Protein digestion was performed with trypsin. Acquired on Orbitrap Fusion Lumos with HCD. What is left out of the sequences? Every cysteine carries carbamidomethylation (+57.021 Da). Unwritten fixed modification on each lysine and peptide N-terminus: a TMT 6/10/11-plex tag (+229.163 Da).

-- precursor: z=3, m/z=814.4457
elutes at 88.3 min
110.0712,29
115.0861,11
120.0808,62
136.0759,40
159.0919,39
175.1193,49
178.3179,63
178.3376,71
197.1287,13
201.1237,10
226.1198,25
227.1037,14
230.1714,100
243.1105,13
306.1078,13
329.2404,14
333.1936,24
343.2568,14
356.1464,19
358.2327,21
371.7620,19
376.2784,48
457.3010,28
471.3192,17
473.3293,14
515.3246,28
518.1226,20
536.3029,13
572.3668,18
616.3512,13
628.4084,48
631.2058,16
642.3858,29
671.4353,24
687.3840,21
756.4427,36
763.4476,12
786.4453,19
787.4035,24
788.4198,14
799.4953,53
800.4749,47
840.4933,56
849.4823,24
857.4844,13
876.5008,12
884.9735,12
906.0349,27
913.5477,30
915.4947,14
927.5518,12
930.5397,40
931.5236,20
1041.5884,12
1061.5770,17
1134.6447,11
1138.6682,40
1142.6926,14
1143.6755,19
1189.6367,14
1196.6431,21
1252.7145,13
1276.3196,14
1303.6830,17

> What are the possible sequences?
QLTVQMMQNPQILAALQER
Est. probability: 99%
Not ruled out: none

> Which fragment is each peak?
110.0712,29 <unknown>
115.0861,11 <unknown>
120.0808,62 <unknown>
136.0759,40 <unknown>
159.0919,39 <unknown>
175.1193,49 <y1>
178.3179,63 <unknown>
178.3376,71 <unknown>
197.1287,13 <unknown>
201.1237,10 <unknown>
226.1198,25 <unknown>
227.1037,14 <unknown>
230.1714,100 <intact tag>
243.1105,13 <unknown>
306.1078,13 <unknown>
329.2404,14 <unknown>
333.1936,24 <unknown>
343.2568,14 <unknown>
356.1464,19 <unknown>
358.2327,21 <b1>
371.7620,19 <unknown>
376.2784,48 <unknown>
457.3010,28 <unknown>
471.3192,17 <b2>
473.3293,14 <unknown>
515.3246,28 <unknown>
518.1226,20 <unknown>
536.3029,13 <unknown>
572.3668,18 <b3>
616.3512,13 <y5>
628.4084,48 <unknown>
631.2058,16 <unknown>
642.3858,29 <unknown>
671.4353,24 <b4>
687.3840,21 <y6>
756.4427,36 <unknown>
763.4476,12 <unknown>
786.4453,19 <unknown>
787.4035,24 <unknown>
788.4198,14 <unknown>
799.4953,53 <b5>
800.4749,47 <y7>
840.4933,56 <unknown>
849.4823,24 <unknown>
857.4844,13 <unknown>
876.5008,12 <unknown>
884.9735,12 <unknown>
906.0349,27 <unknown>
913.5477,30 <y8>
915.4947,14 <unknown>
927.5518,12 <unknown>
930.5397,40 <b6>
931.5236,20 <unknown>
1041.5884,12 <unknown>
1061.5770,17 <b7>
1134.6447,11 <unknown>
1138.6682,40 <y10>
1142.6926,14 <unknown>
1143.6755,19 <unknown>
1189.6367,14 <b8>
1196.6431,21 <unknown>
1252.7145,13 <y11>
1276.3196,14 <unknown>
1303.6830,17 <b9>

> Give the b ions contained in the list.
b1, b2, b3, b4, b5, b6, b7, b8 and b9.

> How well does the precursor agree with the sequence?
The theoretical value, m/z 814.4451, yields a relative error of +0.8 ppm.

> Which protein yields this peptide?
Nucleosome assembly protein 1-like 1 (NAP1L1, P55209), residues 37 to 55.